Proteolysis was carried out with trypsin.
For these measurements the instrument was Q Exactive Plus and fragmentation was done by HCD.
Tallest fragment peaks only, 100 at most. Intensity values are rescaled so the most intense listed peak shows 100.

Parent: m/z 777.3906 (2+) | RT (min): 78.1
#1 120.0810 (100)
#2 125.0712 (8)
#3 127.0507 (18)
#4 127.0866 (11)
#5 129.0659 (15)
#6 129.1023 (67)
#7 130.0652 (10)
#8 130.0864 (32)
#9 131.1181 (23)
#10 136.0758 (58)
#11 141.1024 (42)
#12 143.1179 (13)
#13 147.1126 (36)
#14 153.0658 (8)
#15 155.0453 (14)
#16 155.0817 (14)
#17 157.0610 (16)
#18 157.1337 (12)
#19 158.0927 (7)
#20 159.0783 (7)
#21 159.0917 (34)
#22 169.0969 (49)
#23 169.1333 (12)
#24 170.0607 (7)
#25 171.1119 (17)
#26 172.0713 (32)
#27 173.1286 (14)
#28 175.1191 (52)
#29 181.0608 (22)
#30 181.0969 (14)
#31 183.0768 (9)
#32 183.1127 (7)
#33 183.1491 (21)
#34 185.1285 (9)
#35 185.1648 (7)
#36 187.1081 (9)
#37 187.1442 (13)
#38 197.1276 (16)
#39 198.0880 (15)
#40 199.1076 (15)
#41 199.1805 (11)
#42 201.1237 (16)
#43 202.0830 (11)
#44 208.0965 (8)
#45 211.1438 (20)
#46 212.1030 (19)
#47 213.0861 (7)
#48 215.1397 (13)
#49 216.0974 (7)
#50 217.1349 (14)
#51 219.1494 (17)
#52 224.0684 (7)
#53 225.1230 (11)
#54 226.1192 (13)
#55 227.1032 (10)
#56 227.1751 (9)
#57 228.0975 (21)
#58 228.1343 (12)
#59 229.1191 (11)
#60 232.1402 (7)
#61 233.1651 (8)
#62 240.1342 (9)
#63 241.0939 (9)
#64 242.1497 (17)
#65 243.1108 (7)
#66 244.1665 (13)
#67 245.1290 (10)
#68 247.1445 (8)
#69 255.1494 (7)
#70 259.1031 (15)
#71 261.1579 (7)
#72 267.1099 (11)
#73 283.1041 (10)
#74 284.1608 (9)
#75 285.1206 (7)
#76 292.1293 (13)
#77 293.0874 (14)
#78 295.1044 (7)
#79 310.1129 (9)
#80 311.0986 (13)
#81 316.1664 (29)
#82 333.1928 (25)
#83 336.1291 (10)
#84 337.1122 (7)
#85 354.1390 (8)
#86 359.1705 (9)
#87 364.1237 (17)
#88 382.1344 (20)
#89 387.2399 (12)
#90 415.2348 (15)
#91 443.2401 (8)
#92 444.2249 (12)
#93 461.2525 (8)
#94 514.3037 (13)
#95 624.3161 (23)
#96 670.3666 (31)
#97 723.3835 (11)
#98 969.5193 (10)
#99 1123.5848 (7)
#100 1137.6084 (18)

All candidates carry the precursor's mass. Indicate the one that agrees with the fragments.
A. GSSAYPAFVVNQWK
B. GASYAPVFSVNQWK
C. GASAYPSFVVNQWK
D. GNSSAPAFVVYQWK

D.

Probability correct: 0.99
Matched peaks:
120.0810,imm(F)
129.1023,y1-H2O
130.0864,y1-NH3
136.0758,imm(Y)
147.1126,y1
155.0453,b2-NH3
159.0917,imm(W)
172.0713,b2
240.1342,internal APA
241.0939,b3-H2O
259.1031,b3
316.1664,y2-NH3
333.1928,y2
415.2348,internal PAFV
443.2401,y3-H2O
444.2249,y3-NH3
461.2525,y3
514.3037,internal PAFVV
624.3161,y4
723.3835,y5
969.5193,y7
1137.6084,y9